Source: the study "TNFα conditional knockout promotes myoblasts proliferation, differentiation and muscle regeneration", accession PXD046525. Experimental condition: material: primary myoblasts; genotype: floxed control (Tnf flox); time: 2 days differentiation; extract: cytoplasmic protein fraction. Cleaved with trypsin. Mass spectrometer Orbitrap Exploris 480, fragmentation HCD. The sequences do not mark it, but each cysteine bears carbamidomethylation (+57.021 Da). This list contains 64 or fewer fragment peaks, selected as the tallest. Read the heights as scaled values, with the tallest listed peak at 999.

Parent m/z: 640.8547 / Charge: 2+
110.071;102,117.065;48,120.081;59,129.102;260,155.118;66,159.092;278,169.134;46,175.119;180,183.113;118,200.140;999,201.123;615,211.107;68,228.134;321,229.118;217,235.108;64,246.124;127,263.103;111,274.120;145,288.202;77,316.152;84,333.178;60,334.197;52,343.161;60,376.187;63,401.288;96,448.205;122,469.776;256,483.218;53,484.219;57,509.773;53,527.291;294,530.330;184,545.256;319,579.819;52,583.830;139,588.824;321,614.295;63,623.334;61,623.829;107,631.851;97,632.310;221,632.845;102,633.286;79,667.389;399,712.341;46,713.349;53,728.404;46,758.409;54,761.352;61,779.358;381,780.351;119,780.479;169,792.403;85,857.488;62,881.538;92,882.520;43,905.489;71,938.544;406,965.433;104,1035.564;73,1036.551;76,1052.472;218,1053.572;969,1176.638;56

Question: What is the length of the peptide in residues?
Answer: Number of residues: 11.

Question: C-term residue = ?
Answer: Arginine, symbol R.

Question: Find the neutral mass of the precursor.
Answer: M = (m/z − 1.00728) × 2 = 1279.695 Da.

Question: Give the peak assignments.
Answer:
- 175.119: y1 +R
- 288.202: y2 +L
- 401.288: y3 +L
- 530.330: y4 +E
- 667.389: y5 +H
- 334.197: y5(2+)
- 780.479: y6 +L
- 938.544: y8 +GT
- 469.776: y8(2+)
- 1053.572: y9 +N[+0.9840]
- 527.291: y9(2+)
- 583.830: y10(2+) +L
- 228.134: b2 +NL
- 343.161: b3 +N[+0.9840]
- 376.187: b7(2+)
- 1035.564: y9-H2O
- 1036.551: y9-NH3
- 211.107: b2-NH3
- 483.218: b5-H2O
- 200.140: a2
- 631.851: parent-H2O(2+)
- 201.123: internal-LN[+0.9840]-CO
- 229.118: internal-LN[+0.9840]
- 110.071: imm H

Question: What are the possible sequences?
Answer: NLN[+0.9840]GTLHELLR - confident

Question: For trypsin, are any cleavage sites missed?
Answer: No, none.